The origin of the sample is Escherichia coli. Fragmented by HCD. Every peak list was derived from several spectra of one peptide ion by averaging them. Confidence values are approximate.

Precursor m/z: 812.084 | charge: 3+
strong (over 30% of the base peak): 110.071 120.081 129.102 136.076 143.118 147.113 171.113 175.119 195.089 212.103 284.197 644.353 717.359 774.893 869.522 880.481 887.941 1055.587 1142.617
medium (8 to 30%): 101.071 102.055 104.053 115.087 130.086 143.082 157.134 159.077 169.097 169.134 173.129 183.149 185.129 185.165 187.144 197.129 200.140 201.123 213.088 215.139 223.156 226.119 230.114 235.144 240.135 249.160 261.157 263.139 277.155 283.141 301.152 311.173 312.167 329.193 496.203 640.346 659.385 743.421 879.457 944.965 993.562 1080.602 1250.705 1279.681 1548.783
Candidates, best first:
1) GLIYVNPEGPDHSGEPLSAAAAIR - 90%
Theoretical neutral mass: 2433.2288 Da
Intensity explained: 58%
Backbone bonds with an ion: 11 of 23
From protein: Catalase-peroxidase (katG, P13029)
Species: Escherichia coli
Order not fixed by the main ion series: G1-L2, Y4-V5, P7-E8, G9-D11, G14-E15, P16-L17, S18-I23
Assignments: {"Imm-E": 102.055, "Imm-H": 110.071, "internal AA-CO": 115.087, "Imm-Y": 136.076, "internal AA": 143.082, "a2": 143.118, "internal AI-CO": 157.134, "internal SA": 159.077, "b2": 171.113, "internal LS-CO": 173.129, "y1": 175.119, "internal AI": 185.129, "internal LS": 201.123, "internal NP": 212.103, "internal PD": 213.088, "internal SAA": 230.114, "internal YV-CO": 235.144, "internal IY-CO": 249.160, "internal YV": 263.139, "internal IY": 277.155, "b3": 284.197, "internal SAAA": 301.152, "internal VNP": 311.173, "internal PEGPD": 496.203, "y13++": 640.346, "y7": 659.385, "y16++": 774.893, "y9": 869.522, "y18++": 887.941, "y19++": 944.965, "y11": 1055.587, "y12": 1142.617, "y13": 1279.681, "y16": 1548.783}